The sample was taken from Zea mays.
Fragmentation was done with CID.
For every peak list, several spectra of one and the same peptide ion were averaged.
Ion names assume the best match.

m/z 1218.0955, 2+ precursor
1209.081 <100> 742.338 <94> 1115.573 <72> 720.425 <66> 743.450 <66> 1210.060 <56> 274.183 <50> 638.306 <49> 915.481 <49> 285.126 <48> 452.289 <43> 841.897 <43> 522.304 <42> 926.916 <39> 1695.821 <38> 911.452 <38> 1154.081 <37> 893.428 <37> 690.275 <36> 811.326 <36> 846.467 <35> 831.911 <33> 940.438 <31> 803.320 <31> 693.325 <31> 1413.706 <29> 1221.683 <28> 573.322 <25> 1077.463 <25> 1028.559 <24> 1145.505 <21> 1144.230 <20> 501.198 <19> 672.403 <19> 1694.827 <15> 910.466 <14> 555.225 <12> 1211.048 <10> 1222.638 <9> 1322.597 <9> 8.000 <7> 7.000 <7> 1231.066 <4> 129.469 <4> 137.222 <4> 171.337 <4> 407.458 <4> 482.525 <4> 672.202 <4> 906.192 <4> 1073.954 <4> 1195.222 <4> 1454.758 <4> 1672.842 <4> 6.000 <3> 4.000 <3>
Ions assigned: 274.183 -> y2 +VR; 573.322 -> y5 +VEA; 672.403 -> y6 +V; 743.450 -> y7 +A; 915.481 -> y9 +GD; 1028.559 -> y10 +L; 1115.573 -> y11 +S; 285.126 -> b2 +HF; 501.198 -> b4 +DT; 742.338 -> b7 +AAV; 1209.081 -> precursor-H2O^2
Peptide call: HFDTAAVYNTEASLGDAVVEAVR
Match probability: 0.90
PTMs: none
Elemental formula: C106H163N29O37
Monoisotopic mass: 2434.1765 Da
Explained intensity: 37%